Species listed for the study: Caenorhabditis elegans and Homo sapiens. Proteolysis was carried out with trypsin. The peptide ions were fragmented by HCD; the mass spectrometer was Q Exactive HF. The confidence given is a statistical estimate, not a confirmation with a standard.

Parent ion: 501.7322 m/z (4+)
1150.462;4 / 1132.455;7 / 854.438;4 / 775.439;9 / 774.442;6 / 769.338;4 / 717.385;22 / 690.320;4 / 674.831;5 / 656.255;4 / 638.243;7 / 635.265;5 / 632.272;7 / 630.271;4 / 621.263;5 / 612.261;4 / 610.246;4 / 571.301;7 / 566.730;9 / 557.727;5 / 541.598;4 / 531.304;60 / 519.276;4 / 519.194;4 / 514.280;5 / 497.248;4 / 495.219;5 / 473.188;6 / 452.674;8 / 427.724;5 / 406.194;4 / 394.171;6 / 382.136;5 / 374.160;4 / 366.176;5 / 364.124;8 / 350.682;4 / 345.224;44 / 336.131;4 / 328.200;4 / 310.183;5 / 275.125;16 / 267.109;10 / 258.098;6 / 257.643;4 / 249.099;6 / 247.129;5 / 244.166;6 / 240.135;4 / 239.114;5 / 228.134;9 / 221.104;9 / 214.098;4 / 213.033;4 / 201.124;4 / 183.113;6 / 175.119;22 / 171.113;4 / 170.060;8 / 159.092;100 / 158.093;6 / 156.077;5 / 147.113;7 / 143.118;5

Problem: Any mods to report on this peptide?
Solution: No modifications to list.

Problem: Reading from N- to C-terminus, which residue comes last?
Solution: The residue is arginine (R).

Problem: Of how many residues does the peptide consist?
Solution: Number of residues: 15.

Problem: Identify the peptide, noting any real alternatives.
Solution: EDHHHHEVEHWWGIR
Confidence in the match: confident, 98%

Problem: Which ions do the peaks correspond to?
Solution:
175.119: y1
345.224: y3
531.304: y4
717.385: y5
854.438: y6
427.724: y6++
674.831: y10++
541.598: y12+++
382.136: b3
519.194: b4
656.255: b5
1150.462: b9
158.093: y1-NH3
328.200: y3-NH3
514.280: y4-NH3
257.643: y4-NH3++
350.682: y5-NH3++
364.124: b3-H2O
638.243: b5-H2O
452.674: b7-H2O++
1132.455: b9-H2O
566.730: b9-H2O++
635.265: b10-H2O++
143.118: int GI-CO
171.113: int GI
239.114: int HE-CO
247.129: int HH-CO
249.099: int HE-H2O
267.109: int HE
275.125: int HH
366.176: int HEV
495.219: int HEVE
159.092: Imm-W

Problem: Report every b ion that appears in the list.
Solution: b3, b4, b5 and b9.